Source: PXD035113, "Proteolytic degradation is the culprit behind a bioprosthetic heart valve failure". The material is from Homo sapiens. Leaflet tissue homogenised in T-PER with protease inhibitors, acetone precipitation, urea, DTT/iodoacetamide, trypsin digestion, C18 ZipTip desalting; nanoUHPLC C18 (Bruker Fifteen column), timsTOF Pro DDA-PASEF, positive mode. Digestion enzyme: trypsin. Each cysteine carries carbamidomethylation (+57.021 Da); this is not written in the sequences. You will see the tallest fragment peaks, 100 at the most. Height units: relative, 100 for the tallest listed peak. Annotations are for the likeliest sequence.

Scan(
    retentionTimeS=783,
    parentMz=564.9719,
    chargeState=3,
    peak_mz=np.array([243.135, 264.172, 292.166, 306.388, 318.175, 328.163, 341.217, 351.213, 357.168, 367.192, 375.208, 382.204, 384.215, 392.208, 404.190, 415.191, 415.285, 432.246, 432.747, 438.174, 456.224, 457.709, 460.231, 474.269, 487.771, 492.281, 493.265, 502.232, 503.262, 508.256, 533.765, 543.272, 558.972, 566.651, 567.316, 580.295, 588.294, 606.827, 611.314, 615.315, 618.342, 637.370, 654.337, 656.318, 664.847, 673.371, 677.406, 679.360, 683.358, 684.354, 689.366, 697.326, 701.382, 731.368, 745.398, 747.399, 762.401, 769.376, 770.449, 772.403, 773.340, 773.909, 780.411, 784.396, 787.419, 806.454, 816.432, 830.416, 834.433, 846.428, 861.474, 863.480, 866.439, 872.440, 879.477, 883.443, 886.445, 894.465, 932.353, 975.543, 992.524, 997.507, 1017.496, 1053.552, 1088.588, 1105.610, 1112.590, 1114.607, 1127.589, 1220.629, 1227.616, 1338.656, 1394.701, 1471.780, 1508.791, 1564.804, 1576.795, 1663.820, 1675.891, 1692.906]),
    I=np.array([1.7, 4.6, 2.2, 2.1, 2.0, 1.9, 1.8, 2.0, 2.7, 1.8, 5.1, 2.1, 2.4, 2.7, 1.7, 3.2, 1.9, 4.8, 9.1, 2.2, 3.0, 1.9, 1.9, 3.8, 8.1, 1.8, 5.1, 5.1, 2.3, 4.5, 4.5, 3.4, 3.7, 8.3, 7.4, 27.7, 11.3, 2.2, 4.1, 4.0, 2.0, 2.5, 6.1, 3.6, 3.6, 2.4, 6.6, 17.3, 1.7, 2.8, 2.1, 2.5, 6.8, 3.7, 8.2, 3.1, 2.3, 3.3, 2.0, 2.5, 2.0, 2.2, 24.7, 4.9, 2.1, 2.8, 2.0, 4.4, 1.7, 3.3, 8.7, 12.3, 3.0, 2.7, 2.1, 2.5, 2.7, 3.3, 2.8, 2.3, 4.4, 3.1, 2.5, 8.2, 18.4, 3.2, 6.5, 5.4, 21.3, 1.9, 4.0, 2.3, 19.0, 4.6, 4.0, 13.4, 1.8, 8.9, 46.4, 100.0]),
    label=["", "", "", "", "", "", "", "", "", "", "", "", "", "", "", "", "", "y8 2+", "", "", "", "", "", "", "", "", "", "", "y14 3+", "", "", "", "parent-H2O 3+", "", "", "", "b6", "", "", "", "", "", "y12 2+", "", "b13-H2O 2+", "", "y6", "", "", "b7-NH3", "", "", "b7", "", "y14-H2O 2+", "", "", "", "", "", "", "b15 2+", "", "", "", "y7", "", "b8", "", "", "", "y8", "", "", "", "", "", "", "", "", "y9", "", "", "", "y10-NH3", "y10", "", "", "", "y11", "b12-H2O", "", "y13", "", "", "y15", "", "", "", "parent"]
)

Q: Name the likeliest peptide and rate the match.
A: KGLSSDLEGEKTTSLK
How sure: confident, 99%